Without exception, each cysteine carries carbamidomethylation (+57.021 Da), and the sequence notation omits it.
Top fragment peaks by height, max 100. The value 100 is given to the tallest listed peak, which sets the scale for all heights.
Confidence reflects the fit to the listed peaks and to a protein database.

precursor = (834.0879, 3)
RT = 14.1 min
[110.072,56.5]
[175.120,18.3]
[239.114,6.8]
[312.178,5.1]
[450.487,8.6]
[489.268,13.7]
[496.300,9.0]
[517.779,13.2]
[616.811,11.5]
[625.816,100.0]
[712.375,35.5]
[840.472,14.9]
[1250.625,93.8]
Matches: unidentified

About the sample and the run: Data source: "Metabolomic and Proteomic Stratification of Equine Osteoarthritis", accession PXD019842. Sample species: Equus caballus. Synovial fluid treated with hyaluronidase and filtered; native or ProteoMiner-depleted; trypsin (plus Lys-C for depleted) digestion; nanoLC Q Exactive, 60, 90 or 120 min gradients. Recorded for this sample: material: synovial fluid; extract: native (no depletion). The peptides result from digestion with trypsin. Instrument = Q Exactive.